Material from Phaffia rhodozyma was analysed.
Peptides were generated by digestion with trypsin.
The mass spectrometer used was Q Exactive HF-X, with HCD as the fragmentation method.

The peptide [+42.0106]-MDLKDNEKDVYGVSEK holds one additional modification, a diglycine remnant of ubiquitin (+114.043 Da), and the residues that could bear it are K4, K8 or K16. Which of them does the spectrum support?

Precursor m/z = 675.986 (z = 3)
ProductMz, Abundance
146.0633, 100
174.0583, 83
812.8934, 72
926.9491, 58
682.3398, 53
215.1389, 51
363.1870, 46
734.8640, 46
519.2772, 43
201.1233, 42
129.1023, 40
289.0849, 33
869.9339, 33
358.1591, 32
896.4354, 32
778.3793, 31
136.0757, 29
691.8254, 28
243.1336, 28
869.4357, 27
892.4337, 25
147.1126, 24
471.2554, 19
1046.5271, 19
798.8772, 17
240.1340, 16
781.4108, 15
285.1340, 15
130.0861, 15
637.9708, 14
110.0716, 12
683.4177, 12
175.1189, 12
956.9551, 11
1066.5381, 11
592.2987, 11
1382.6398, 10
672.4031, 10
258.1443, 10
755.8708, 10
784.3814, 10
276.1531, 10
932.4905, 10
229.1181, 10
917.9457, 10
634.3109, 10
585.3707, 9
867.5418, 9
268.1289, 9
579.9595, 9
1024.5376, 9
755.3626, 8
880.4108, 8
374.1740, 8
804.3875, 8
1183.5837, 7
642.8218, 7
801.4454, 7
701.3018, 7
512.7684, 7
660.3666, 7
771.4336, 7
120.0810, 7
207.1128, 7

Agreement with y12^2 at 691.8254, y9 at 1024.5376 and y12 at 1382.6398 is found for K4 but not for K8. Ion evidence (y3 at 363.1870, y5 at 519.2772 and y8 at 896.4354) fits K4, not K16. The site is K4, and the peptide is written [+42.0106]-MDLK[+114.0429]DNEKDVYGVSEK.

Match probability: 99%
Marked peaks:
- 129.1023: y1-18
- 130.0861: y1-17
- 136.0757: imm(Y)
- 146.0633: a1
- 147.1126: y1
- 174.0583: b1
- 201.1233: internal-DL-28
- 229.1181: internal-DL
- 258.1443: y2-18
- 276.1531: y2
- 289.0849: b2
- 363.1870: y3
- 374.1740: a3
- 471.2554: internal-DLK[+114.0429]
- 512.7684: y9^2
- 519.2772: y5
- 579.9595: y14^3
- 634.3109: y11^2
- 682.3398: y6
- 691.8254: y12^2
- 781.4108: y7
- 804.3875: y13-17^2
- 812.8934: y13^2
- 869.4357: y14^2
- 869.9339: y14^2 isotope
- 896.4354: y8
- 917.9457: y15-18^2
- 926.9491: y15^2
- 1024.5376: y9
- 1382.6398: y12
Apparently also in the isolation window: LEDISPSTHNMESPIVTR/3 at m/z 676.00, with y1 175.1189, b2 243.1336, b3 358.1591, y5 585.3707, y6 672.4031, y7 801.4454, y8 932.4905, y9 1046.5271, y10 1183.5837